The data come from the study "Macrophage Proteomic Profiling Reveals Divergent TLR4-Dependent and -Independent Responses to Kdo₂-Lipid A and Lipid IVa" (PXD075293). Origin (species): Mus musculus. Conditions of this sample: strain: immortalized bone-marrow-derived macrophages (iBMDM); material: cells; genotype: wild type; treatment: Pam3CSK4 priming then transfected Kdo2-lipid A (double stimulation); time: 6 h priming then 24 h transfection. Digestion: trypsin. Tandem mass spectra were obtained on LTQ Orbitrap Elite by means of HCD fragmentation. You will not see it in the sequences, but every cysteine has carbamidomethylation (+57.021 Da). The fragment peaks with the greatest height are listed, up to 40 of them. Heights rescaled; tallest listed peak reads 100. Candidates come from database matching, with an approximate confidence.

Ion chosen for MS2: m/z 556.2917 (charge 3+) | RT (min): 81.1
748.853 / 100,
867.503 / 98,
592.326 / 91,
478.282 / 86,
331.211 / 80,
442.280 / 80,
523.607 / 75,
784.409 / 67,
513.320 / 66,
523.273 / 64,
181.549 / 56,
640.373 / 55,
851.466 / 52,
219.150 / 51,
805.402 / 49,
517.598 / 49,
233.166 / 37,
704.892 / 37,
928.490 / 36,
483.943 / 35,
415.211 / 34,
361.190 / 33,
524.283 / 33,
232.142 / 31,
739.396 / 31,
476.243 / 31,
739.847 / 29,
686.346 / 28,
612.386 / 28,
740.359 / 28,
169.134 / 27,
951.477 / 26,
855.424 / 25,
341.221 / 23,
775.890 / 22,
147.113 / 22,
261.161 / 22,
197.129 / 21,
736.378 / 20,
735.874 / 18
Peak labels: 232.142 y2, 331.211 y3, 478.282 y4, 592.326 y5, 739.396 y6, 951.477 y8, 476.243 y8++, 686.346 y11++, 735.874 y12++, 784.409 y13++, 523.273 y13+++, 197.129 b2, 928.490 b8, 775.890 y13-NH3++, 169.134 a2, 361.190 int NFV, 523.607 y13+++ 13C, 736.378 y12++ 13C
Candidate: VPVKEYPDFNFVGR
Probability correct: 99%
PTMs: none | Precursor error: +1.1 ppm | Bonds covered: 9 of 13 | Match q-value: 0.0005 | From protein: KH domain-containing RNA-binding protein QKI (Qki, Q9QYS9) | Location: 88-101 | Species: Mus musculus | Precursor neutral mass: 1665.853 Da | Order taken from the database: K4-Y6, P7-D8, G13-R14